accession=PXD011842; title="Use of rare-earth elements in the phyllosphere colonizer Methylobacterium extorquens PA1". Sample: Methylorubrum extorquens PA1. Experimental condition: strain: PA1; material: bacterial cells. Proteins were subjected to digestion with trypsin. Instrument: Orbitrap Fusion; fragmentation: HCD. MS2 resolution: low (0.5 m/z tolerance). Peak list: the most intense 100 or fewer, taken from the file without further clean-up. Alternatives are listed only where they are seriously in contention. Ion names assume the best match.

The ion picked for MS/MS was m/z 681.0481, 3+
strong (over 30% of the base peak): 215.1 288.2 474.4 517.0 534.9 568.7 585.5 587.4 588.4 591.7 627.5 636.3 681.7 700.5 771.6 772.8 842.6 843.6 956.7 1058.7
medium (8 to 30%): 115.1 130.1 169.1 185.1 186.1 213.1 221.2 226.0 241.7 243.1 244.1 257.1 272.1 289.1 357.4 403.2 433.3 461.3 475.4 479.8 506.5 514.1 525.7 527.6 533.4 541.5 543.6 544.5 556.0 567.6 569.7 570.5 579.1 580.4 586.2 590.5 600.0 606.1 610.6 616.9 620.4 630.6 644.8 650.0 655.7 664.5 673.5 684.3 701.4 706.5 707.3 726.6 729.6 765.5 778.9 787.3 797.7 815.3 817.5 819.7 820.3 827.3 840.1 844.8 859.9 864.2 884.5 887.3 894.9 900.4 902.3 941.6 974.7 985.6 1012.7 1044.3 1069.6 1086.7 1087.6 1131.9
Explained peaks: b2 = 243.1; y2 = 288.2; y3 = 403.2; y4 = 474.4; y4 iso1 = 475.4; b10-H2O²⁺ = 534.9; y5 = 587.4; y5 iso1 = 588.4; b12²⁺ = 636.3; y6 = 700.5; y7 = 771.6; y15²⁺ = 815.3; y8 = 842.6; b8 = 884.5; y17²⁺ = 900.4; y18²⁺ = 956.7; b9 = 985.6; b10 = 1086.7
Candidate: ELLGRGEETTLAAILADIR
How sure: 0.99
Formula: C88H153N25O30
Monoisotopic mass: 2040.1215 Da
Mass error: +0.5 ppm
Intensity explained: 31%
Bonds covered: 13 of 18
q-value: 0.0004